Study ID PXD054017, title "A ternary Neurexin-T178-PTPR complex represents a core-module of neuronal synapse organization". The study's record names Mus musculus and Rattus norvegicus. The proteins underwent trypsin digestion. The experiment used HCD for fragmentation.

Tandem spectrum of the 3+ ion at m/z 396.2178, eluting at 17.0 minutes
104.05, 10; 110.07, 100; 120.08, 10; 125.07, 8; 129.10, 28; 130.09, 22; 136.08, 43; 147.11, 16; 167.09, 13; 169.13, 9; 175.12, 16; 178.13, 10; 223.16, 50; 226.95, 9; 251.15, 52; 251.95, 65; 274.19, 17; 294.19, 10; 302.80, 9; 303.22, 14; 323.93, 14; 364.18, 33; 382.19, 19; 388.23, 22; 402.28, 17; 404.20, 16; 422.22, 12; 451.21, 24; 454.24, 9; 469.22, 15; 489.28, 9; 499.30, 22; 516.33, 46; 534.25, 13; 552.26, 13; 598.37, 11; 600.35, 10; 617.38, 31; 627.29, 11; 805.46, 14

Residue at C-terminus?
K, that is, lysine.

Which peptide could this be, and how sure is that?
1. HIMSTTNVRK 99%

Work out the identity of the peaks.
104.05 imm(M), 110.07 imm(H), 129.10 y1-18, 130.09 y1-17, 147.11 y1, 223.16 a2, 251.15 b2, 303.22 y2, 364.18 b3-18, 382.19 b3, 402.28 y3, 451.21 b4-18, 469.22 b4, 499.30 y4-17, 516.33 y4, 552.26 b5-18, 600.35 y5-17, 617.38 y5, 805.46 y7

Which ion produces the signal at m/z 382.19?
m/z 382.19 corresponds to b3, i.e. the first 3 residues (HIM), charge 1+.

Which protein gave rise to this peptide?
Vesicular glutamate transporter 1 (Slc17a7, Q3TXX4, Mus musculus), residues 369 to 378 (other genes whose proteins hold it: 1).

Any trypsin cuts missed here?
Number missed: 1, directly after R9.

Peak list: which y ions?
y1, y2, y3, y4, y5 and y7.